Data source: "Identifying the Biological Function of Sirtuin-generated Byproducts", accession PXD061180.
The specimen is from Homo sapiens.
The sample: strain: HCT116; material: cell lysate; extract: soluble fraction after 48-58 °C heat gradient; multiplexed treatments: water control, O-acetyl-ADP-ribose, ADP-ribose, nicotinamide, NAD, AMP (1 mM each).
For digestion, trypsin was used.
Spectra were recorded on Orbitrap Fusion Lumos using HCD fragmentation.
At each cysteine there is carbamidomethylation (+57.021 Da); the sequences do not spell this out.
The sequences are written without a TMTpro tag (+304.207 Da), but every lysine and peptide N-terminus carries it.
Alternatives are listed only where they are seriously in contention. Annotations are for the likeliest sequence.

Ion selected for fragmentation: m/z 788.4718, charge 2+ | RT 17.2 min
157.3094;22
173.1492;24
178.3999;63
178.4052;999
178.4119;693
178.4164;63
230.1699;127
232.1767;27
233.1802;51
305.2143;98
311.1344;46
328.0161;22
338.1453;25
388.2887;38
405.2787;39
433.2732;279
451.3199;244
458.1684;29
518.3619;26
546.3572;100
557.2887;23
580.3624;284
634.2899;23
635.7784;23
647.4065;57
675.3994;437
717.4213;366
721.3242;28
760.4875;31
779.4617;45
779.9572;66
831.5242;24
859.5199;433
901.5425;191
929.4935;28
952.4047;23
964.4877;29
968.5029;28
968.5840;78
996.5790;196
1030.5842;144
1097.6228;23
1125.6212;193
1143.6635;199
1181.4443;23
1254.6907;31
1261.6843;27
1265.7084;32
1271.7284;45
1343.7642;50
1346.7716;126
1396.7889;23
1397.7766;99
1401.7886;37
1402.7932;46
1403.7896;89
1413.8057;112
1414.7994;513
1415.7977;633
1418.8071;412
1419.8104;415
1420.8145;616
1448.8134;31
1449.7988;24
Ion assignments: 305.2143 (tag ion), 338.1453 (int. AHE), 405.2787 (a1), 433.2732 (b1), 451.3199 (y1), 518.3619 (a2), 546.3572 (b2), 580.3624 (y2), 647.4065 (a3), 675.3994 (b3), 717.4213 (y3), 779.4617 (precursor-H2O²⁺), 779.9572 (precursor-NH3²⁺), 831.5242 (a5), 859.5199 (b5), 901.5425 (y5), 968.5840 (a6), 996.5790 (b6), 1030.5842 (y6), 1097.6228 (a7), 1125.6212 (b7), 1143.6635 (y7)
Candidate: QLEIAHEK
Posterior probability: 99%
Mods: only the fixed ones | Formula: C58[13C]14H120N14[15N]4O20 | Theoretical neutral mass: 1574.9277 Da | Intensity explained: 38% | Measured neutral mass: 1574.929 Da | Residues whose order the peaks leave open: I4-A5